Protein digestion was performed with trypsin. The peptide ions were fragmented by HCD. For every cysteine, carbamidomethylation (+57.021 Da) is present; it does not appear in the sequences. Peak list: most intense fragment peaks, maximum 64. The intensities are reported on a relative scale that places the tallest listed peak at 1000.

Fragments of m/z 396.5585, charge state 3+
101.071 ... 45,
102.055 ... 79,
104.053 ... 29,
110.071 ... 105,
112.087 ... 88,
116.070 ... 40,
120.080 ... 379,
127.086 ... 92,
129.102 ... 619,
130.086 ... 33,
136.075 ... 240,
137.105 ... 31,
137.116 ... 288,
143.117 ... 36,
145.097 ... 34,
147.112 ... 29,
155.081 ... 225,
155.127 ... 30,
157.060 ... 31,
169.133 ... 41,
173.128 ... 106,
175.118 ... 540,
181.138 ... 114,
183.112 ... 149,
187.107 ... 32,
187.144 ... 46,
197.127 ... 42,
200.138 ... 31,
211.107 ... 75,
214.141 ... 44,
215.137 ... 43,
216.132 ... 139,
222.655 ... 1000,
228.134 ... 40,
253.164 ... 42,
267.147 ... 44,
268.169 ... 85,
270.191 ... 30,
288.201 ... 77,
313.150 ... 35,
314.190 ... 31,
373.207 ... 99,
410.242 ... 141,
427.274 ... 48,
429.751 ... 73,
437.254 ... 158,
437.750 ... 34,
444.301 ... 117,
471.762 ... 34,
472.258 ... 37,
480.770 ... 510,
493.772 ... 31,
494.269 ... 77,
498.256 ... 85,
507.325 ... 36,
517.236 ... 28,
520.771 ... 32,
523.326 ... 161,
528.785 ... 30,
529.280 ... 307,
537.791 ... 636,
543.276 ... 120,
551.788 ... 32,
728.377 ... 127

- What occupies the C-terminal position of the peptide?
  Arginine [R].

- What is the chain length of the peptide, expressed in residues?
  9 residues long.

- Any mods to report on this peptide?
  Negative.

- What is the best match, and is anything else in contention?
  LNSKWDLRR
Match confidence: 99%

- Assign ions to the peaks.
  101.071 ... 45 unassigned,
102.055 ... 79 unassigned,
104.053 ... 29 unassigned,
110.071 ... 105 unassigned,
112.087 ... 88 immonium R-NH3,
116.070 ... 40 unassigned,
120.080 ... 379 unassigned,
127.086 ... 92 unassigned,
129.102 ... 619 unassigned,
130.086 ... 33 unassigned,
136.075 ... 240 unassigned,
137.105 ... 31 unassigned,
137.116 ... 288 unassigned,
143.117 ... 36 unassigned,
145.097 ... 34 unassigned,
147.112 ... 29 unassigned,
155.081 ... 225 unassigned,
155.127 ... 30 unassigned,
157.060 ... 31 unassigned,
169.133 ... 41 unassigned,
173.128 ... 106 unassigned,
175.118 ... 540 y1,
181.138 ... 114 unassigned,
183.112 ... 149 unassigned,
187.107 ... 32 unassigned,
187.144 ... 46 unassigned,
197.127 ... 42 unassigned,
200.138 ... 31 a2,
211.107 ... 75 b2-NH3,
214.141 ... 44 y3-NH3(2+),
215.137 ... 43 unassigned,
216.132 ... 139 internal SK,
222.655 ... 1000 y3(2+),
228.134 ... 40 b2,
253.164 ... 42 unassigned,
267.147 ... 44 unassigned,
268.169 ... 85 unassigned,
270.191 ... 30 internal LR,
288.201 ... 77 unassigned,
313.150 ... 35 unassigned,
314.190 ... 31 y2-NH3,
373.207 ... 99 y5(2+),
410.242 ... 141 unassigned,
427.274 ... 48 y3-NH3,
429.751 ... 73 unassigned,
437.254 ... 158 y6(2+),
437.750 ... 34 unassigned,
444.301 ... 117 y3,
471.762 ... 34 y7-H2O(2+),
472.258 ... 37 y7-NH3(2+),
480.770 ... 510 y7(2+),
493.772 ... 31 unassigned,
494.269 ... 77 unassigned,
498.256 ... 85 unassigned,
507.325 ... 36 unassigned,
517.236 ... 28 internal SKWD,
520.771 ... 32 unassigned,
523.326 ... 161 unassigned,
528.785 ... 30 y8-H2O(2+),
529.280 ... 307 y8-NH3(2+),
537.791 ... 636 y8(2+),
543.276 ... 120 unassigned,
551.788 ... 32 unassigned,
728.377 ... 127 y5-NH3

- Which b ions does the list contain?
  b2.